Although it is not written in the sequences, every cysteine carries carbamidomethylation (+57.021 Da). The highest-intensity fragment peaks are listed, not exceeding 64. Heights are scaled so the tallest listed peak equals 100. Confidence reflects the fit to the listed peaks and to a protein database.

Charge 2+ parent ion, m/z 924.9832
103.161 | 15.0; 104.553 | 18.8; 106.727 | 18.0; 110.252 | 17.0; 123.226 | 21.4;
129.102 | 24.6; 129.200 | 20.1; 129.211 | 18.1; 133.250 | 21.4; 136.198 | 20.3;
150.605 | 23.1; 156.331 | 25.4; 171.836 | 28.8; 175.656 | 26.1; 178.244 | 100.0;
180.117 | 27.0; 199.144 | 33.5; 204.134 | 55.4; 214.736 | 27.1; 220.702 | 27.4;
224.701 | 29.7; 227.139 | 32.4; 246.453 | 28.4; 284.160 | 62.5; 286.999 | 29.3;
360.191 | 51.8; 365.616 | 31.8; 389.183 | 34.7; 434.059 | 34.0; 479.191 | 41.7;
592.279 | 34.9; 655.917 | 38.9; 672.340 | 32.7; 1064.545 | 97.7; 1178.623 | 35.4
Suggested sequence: (+42.01)-ALGIQM(+15.99)IPYVLICDGK [outside chance]
Observed mass: 1847.952 Da
Ions assigned:
103.161 | 15.0 n/a; 104.553 | 18.8 n/a; 106.727 | 18.0 n/a; 110.252 | 17.0 n/a; 123.226 | 21.4 n/a;
129.102 | 24.6 y1-18; 129.200 | 20.1 n/a; 129.211 | 18.1 n/a; 133.250 | 21.4 n/a; 136.198 | 20.3 n/a;
150.605 | 23.1 n/a; 156.331 | 25.4 n/a; 171.836 | 28.8 n/a; 175.656 | 26.1 n/a; 178.244 | 100.0 n/a;
180.117 | 27.0 n/a; 199.144 | 33.5 a2; 204.134 | 55.4 y2; 214.736 | 27.1 n/a; 220.702 | 27.4 n/a;
224.701 | 29.7 n/a; 227.139 | 32.4 b2; 246.453 | 28.4 n/a; 284.160 | 62.5 b3; 286.999 | 29.3 n/a;
360.191 | 51.8 internal PYV; 365.616 | 31.8 n/a; 389.183 | 34.7 internal IQM(+15.99); 434.059 | 34.0 n/a; 479.191 | 41.7 y4;
592.279 | 34.9 y5; 655.917 | 38.9 n/a; 672.340 | 32.7 b6; 1064.545 | 97.7 y9; 1178.623 | 35.4 n/a

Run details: The biological material was derived from Prevotella intermedia ATCC 25611 = DSM 20706. The peptides result from digestion with trypsin. Instrument = Orbitrap Fusion Lumos.